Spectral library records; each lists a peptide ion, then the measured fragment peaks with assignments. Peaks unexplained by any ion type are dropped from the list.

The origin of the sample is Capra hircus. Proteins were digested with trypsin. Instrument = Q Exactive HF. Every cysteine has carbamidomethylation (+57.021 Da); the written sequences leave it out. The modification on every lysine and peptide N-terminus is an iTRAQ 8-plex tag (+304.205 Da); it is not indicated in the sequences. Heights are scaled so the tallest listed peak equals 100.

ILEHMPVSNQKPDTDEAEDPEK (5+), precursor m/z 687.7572
101.071	7% imm Q
102.055	21% imm E
110.071	100% imm H
169.134	20% int(PV-CO)
185.092	12% int(PD-CO)
197.129	10% int(PV)
199.108	18% int(PE-CO)
213.088	21% int(PD)
217.083	10% int(DT)
227.103	10% int(PE)
245.078	7% int(DE)
267.107	7% int(EH)
314.134	7% int(PDT)
328.170	7% int(MPV)
330.204	8% y3-H2O^2+
339.208	88% y3^2+
396.722	9% y4^2+
399.243	88% b4^2+
418.293	39% b1
429.161	22% int(PDTD)
451.315	78% y1
464.761	31% b5^2+
513.291	9% b6^2+
531.379	21% b2
558.200	10% int(PDTDE)
562.347	19% y2-H2O
562.821	13% b7^2+
580.360	37% y2
629.367	12% b11^3+
660.421	84% b3
677.412	56% y3
762.440	11% int(SNQK)
769.487	8% a4
797.479	45% b4
900.522	9% a5
928.520	29% b5
958.555	10% int(PVSNQK)
Confidence in the match: high

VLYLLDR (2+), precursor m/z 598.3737
136.075	27% imm Y
158.093	12% y1-NH3
175.119	100% y1
273.120	14% y2-NH3
376.280	9% a1
386.205	13% y3-NH3
403.233	12% y3
404.277	43% b1
499.288	9% y4-NH3
516.315	16% y4
517.360	24% b2
679.380	28% y5
680.424	19% b3
792.462	37% y6
Confidence in the match: fairly high

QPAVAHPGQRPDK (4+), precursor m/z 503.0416
101.071	7% imm Q
110.071	100% imm H
169.097	6% int(PA)
268.165	6% int(PAV)
305.208	12% cleaved tag
405.275	8% a1
433.267	79% b1
451.311	7% y1
551.319	47% y7^2+
601.356	18% b3
651.319	10% int(PGQRPD)
663.393	6% y3
700.425	6% b4
771.460	7% b5
1101.631	9% y7
Confidence in the match: high

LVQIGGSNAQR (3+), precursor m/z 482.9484
101.071	34% imm Q
112.087	3% imm R-NH3
158.092	6% y1-NH3
175.119	22% y1
200.104	3% int(AQ)
202.083	4% int(SN)
228.134	4% int(VQ)
273.119	3% int(SNA)
286.152	4% y2-NH3
303.179	5% y2
316.125	3% int(GGSN)
374.214	8% y3
390.297	10% a1
418.292	100% b1
471.231	4% y4-NH3
488.258	4% y4
489.366	7% a2
517.361	40% b2
575.289	4% y5
617.426	4% a3
632.312	14% y6
645.418	22% b3
672.306	7% y7-NH3
689.332	54% y7
802.418	17% y8
913.452	5% y9-NH3
930.480	5% y9
Confidence in the match: high

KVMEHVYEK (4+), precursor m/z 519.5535
102.055	7% imm E
104.053	3% imm M
110.071	100% imm H
136.076	21% imm Y
369.255	23% b1^2+
411.910	9% b5^3+
418.791	20% b2^2+
451.315	31% y1
484.310	16% b3^2+
548.832	39% b4^2+
580.362	7% y2
617.362	7% b5^2+
743.418	9% y3
Confidence in the match: high